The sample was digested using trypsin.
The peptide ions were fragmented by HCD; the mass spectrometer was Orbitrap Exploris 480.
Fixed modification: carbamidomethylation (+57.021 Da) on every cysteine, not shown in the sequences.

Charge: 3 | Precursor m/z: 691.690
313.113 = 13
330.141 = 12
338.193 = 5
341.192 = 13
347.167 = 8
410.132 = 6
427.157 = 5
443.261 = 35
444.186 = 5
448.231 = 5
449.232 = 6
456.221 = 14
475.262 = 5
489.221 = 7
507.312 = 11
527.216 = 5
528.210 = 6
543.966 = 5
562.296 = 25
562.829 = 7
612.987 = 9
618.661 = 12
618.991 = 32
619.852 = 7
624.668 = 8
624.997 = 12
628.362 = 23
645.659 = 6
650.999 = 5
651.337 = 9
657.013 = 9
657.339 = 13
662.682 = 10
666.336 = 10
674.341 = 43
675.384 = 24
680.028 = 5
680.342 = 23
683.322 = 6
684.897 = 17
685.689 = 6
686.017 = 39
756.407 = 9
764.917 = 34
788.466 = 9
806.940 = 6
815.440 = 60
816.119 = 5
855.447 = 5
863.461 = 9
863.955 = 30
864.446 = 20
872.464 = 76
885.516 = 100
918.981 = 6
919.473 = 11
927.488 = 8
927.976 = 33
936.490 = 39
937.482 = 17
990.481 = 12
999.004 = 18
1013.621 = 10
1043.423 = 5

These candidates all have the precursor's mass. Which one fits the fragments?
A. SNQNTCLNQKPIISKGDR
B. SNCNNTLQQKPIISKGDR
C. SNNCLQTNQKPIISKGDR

A; SNQNTCLNQKPIISKGDR.

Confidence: 99%
Ions assigned:
* 347.167 = y(3)
* 475.262 = y(4)
* 562.296 = y(5)
* 675.384 = y(6)
* 338.193 = y(6)++
* 788.466 = y(7)
* 885.516 = y(8)
* 443.261 = y(8)++
* 1013.621 = y(9)
* 507.312 = y(9)++
* 628.362 = y(11)++
* 684.897 = y(12)++
* 764.917 = y(13)++
* 815.440 = y(14)++
* 872.464 = y(15)++
* 936.490 = y(16)++
* 624.668 = y(16)+++
* 662.682 = y(17)+++
* 330.141 = b(3)
* 444.186 = b(4)
* 863.955 = b(15)++
* 562.829 = y(10)-NH3++
* 619.852 = y(11)-NH3++
* 756.407 = y(13)-NH3++
* 863.461 = y(15)-H2O++
* 927.488 = y(16)-H2O++
* 927.976 = y(16)-NH3++
* 313.113 = b(3)-NH3
* 427.157 = b(4)-NH3
* 527.216 = b(5)-H2O
* 528.210 = b(5)-NH3
* 1043.423 = b(9)-NH3
* 685.689 = p-H2O+++
* 686.017 = p-NH3+++
* 624.997 = y(16)+++ 13C